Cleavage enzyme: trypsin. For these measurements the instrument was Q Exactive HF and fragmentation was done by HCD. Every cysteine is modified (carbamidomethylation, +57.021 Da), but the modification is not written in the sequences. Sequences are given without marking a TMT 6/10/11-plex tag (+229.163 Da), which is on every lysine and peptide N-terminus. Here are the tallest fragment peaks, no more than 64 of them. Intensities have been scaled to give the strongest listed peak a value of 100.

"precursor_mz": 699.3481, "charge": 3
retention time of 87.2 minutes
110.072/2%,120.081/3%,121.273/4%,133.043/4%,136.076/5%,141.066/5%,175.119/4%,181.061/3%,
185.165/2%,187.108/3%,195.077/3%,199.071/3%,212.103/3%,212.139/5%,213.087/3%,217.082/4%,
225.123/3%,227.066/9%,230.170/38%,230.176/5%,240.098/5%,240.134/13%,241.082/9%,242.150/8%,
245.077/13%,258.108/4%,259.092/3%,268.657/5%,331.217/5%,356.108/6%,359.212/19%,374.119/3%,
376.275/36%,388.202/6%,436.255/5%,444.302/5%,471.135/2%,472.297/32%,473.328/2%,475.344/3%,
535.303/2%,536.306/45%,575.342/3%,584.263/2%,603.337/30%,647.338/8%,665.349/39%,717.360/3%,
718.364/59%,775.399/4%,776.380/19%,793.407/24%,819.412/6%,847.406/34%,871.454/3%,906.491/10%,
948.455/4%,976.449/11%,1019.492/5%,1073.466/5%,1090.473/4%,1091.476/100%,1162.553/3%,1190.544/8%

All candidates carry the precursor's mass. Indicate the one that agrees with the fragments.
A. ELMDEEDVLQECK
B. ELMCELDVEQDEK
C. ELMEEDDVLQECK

Answer: A (ELMDEEDVLQECK). Compare the matched b and y ions: 14 for A, 4 for B and 12 for C.

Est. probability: 0.99
Fragment annotation: 1091.476 b7; 718.364 b4; 536.306 y2; 665.349 y3; 230.170 whole tag; 376.275 y1; 847.406 b5; 472.297 b2; 603.337 b3; 793.407 y4; 359.212 b1; 776.380 y4-17; 245.077 internal-DE; 976.449 b6; 906.491 y5; 227.066 internal-DE-18; 241.082 internal-EE-18; 647.338 y3-18; 1190.544 b8; 242.150 internal-LQ; 388.202 y4-18(2+); 819.412 a5; 356.108 internal-DEE-18; 444.302 a2; 331.217 a1; 1073.466 b7-18; 268.657 y2(2+); 240.098 internal-QE-18; 217.082 internal-DE-28; 775.399 y4-18; 133.043 immonium C(cam); 258.108 internal-QE; 948.455 a6; 374.119 internal-DEE; 259.092 internal-EE; 575.342 a3; 1162.553 a8